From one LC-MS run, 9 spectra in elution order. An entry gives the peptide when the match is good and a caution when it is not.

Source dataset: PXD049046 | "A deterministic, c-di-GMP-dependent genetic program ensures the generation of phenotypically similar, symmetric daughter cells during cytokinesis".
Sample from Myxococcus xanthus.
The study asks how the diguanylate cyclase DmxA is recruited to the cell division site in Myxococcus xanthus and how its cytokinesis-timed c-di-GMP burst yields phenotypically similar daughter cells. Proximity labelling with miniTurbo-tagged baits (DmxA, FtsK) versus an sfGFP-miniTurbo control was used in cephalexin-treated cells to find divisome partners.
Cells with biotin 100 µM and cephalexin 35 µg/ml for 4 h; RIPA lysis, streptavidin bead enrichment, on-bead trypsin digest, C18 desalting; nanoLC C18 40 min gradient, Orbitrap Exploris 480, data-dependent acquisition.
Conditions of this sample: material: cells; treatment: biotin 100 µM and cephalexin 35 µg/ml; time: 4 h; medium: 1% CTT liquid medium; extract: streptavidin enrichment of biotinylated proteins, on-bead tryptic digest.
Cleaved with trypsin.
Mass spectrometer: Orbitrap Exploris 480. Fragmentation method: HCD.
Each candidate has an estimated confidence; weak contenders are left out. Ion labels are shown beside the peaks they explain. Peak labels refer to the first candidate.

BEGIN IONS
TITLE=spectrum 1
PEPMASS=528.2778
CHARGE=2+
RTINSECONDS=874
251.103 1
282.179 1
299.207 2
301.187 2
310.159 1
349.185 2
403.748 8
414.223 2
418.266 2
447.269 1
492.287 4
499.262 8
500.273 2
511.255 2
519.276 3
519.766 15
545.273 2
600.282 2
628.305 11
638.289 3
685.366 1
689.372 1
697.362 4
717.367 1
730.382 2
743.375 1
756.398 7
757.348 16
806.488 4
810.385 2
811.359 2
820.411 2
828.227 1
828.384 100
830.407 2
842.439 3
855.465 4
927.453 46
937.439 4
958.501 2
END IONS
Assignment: no reliable match

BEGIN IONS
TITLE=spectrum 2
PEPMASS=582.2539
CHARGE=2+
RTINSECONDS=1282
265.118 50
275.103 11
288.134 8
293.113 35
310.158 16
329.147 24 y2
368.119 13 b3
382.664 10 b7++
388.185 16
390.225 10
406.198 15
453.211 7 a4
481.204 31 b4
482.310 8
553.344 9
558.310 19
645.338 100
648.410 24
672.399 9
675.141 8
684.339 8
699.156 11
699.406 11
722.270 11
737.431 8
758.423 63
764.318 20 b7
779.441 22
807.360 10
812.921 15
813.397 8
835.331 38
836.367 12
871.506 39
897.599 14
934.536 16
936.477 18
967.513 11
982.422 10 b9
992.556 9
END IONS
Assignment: HDDIPEGAFY
Est. probability: 80%
Could also be: something else [20%]

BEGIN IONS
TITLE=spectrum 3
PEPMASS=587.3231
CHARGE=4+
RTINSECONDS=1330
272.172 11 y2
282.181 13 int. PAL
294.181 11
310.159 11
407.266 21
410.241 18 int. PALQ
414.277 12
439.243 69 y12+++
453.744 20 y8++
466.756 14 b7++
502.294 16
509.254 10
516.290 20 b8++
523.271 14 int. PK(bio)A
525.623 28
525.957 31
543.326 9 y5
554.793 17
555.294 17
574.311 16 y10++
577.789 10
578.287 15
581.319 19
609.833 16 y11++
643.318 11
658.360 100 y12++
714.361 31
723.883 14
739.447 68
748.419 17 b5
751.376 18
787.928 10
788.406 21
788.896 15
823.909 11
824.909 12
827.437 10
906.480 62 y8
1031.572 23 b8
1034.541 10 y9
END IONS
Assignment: PKPK(bio)APSVPALQPEHSAIPR
Est. probability: 20%
Could also be: PK(bio)PKAPSVPALQPEHSAIPR [15%]; something else [65%]

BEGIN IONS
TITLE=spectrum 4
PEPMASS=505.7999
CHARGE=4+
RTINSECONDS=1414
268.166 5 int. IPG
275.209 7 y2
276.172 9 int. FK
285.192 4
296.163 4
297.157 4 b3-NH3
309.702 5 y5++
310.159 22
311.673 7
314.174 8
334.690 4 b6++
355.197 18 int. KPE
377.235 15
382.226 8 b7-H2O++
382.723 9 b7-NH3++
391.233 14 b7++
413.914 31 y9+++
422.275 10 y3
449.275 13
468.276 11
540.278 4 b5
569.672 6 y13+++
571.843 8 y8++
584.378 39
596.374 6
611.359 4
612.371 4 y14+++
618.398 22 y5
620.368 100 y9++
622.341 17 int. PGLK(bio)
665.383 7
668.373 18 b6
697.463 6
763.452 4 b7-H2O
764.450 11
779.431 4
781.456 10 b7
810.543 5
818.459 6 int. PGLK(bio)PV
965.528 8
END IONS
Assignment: NAKPEKIPGLK(bio)PVFKK
Est. probability: 85%
Could also be: something else [15%]
Intensity explained: 65%

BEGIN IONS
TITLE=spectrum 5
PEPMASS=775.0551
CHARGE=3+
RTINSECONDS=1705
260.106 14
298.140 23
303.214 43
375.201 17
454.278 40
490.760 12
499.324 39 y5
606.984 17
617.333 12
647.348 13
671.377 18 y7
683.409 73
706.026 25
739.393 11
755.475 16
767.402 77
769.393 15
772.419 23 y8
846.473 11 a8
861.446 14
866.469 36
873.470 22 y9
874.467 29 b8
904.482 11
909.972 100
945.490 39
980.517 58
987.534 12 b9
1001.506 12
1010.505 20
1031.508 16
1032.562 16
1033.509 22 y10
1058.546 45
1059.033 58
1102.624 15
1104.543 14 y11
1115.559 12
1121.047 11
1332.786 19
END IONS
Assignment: ILQGADLYLAC(cam)AC(cam)TTGDPAALK selected as M+1
Est. probability: 90%
Could also be: -
Intensity explained: 18%

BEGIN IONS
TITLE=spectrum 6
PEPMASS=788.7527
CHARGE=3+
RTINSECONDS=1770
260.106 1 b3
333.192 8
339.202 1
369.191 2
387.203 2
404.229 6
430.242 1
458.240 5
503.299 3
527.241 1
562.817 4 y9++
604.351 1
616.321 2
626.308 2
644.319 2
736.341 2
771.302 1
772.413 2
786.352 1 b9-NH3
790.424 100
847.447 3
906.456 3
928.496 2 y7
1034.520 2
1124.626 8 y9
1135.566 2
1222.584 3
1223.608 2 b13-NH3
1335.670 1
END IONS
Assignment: GMAVTNTGAPIQVPVGK(bio)ATLGR
Est. probability: 30%
Could also be: something else [70%]

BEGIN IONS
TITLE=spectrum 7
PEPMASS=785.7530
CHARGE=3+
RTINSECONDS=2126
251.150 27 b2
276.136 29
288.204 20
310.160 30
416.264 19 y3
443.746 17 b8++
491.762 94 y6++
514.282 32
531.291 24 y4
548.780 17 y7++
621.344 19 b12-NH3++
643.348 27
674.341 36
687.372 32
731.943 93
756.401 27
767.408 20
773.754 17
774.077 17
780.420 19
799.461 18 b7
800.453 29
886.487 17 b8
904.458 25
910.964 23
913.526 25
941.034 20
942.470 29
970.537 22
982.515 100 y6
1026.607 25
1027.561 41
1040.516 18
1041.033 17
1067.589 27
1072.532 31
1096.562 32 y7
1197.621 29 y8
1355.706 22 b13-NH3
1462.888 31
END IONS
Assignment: LHGQHLLSLGTTNPK(bio)DIQR selected as M+1
Est. probability: 40%
Could also be: something else [60%]

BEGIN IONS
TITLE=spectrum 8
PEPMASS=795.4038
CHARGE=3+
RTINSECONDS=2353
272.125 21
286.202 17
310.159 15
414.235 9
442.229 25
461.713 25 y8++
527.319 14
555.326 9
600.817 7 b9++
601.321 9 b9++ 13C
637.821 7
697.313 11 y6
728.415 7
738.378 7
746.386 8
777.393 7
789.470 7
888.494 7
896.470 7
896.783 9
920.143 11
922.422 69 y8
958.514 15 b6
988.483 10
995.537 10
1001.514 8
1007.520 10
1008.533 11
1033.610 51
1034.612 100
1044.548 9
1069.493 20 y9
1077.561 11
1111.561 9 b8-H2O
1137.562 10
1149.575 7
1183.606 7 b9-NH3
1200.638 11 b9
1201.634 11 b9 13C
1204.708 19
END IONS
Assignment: IVLFMK(bio)GNALFPQC(cam)GFSAR selected as M+2
Est. probability: 40%
Could also be: something else [60%]

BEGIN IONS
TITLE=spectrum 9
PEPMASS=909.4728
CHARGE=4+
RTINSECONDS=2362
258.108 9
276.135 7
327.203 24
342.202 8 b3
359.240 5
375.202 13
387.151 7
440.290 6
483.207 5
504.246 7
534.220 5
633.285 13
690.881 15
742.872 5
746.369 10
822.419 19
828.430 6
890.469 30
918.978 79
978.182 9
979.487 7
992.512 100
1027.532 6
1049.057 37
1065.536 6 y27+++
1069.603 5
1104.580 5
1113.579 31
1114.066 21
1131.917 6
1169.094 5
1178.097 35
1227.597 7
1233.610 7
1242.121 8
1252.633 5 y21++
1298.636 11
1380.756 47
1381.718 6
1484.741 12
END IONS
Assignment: IEVVDFPAFIVVDDKGNDFFANINKPSAAKK(bio)
Est. probability: 10%
Could also be: IEVVDFPAFIVVDDKGNDFFANINK(bio)PSAAKK [10%]; IEVVDFPAFIVVDDKGNDFFANINKPSAAK(bio)K [10%]; something else [70%]